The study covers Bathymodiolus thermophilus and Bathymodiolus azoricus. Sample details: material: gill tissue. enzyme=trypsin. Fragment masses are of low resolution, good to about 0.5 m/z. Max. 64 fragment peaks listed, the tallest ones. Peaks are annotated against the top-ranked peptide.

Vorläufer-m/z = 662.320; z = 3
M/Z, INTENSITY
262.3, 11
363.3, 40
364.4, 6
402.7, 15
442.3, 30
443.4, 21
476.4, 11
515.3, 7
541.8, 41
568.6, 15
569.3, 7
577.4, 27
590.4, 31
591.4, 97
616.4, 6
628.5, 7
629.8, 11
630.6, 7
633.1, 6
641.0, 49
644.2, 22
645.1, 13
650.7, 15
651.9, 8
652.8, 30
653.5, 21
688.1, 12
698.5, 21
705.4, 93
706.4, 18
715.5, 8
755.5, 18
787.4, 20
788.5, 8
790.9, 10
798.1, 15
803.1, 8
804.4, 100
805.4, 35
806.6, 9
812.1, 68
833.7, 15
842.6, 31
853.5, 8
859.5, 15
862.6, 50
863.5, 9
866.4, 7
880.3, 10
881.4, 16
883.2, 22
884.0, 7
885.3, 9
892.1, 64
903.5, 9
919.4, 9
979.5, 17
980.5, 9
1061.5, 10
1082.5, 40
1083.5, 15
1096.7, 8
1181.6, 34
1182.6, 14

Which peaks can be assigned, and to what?
262.3: y2, 363.3: y3, 476.4: y4, 590.4: y5, 705.4: y6, 903.5: y8, 1181.6: y10, 842.6: y15^2+, 892.1: y16^2+, 616.4: b6, 919.4: b9, 1082.5: b10, 541.8: b10^2+, 641.0: b12^2+, 698.5: b13^2+, 755.5: b14^2+, 812.1: b15^2+, 862.6: b16^2+, 798.1: y14-H2O^2+, 883.2: y16-H2O^2+, 803.1: b15-H2O^2+, 853.5: b16-H2O^2+, 402.7: b8^2+ or y7^2+, 591.4: b11^2+ or y10^2+, 787.4: b8-NH3 or y7-NH3, 804.4: y7 or b8, 364.4: y3 isotope, 706.4: y6 isotope, 1083.5: b10 isotope, 1182.6: y10 isotope

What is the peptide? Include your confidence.
- AMVADKGMDYVVDNITSR (high)

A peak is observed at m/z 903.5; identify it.
mz=903.5; ion=y8; description=the last 8 residues (VVDNITSR), charge 1+

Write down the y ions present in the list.
y2, y3, y4, y5, y6, y8, y10, y15 and y16.

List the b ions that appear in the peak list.
b6, b9, b10, b12, b13, b14, b15 and b16.